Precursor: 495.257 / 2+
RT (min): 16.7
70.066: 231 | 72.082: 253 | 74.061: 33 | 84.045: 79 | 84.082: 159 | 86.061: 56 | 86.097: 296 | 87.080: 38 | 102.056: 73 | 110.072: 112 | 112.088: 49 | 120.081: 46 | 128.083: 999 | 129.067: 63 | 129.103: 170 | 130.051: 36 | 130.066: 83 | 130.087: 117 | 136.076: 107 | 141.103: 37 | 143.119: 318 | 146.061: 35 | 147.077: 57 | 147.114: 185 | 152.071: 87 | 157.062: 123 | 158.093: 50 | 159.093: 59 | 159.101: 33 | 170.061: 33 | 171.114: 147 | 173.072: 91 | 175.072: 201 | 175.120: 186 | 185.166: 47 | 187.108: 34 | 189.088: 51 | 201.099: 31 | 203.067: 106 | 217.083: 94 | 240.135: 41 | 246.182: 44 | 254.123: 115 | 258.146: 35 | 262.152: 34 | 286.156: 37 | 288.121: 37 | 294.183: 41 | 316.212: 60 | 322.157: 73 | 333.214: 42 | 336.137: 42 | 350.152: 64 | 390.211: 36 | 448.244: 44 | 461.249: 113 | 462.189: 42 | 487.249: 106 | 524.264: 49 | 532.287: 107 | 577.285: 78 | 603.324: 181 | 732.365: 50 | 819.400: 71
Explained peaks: {"175.12": "y1 +R", "262.15": "y2 +S", "390.21": "y3 +Q", "461.25": "y4 +A", "532.29": "y5 +A", "603.32": "y6 +A", "732.37": "y7 +E", "819.40": "y8 +S", "171.11": "b2 +GL", "258.15": "b3 +S", "158.09": "y1-NH3", "240.14": "b3-H2O", "143.12": "a2", "288.12": "internal SEA", "84.05": "imm(E-H2O)", "86.10": "imm(L/I)", "102.06": "imm(E)", "112.09": "imm(R-NH3)"}
Leading candidate: GLSEAAAQSR (99%)
Theoretical neutral mass: 988.4938 Da
Matched intensity: 29%
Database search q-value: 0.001
Protein match: Bifunctional coenzyme A synthase (COASY, Q13057)
Observed mass: 988.499 Da
Cleavage: one end was not made by the enzyme
Residues whose order the peaks leave open: G1-L2

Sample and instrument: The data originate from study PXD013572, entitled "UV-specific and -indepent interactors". Organism: Homo sapiens. Sample conditions: strain: U2OS Flp-In/T-REx; material: cells, chromatin-enriched fraction; treatment: UV-C irradiation; dose: 20 J/m2; time: 1 h after UV; medium: DMEM with 10% fetal bovine serum. Digest: trypsin. These are HCD spectra acquired on Q Exactive.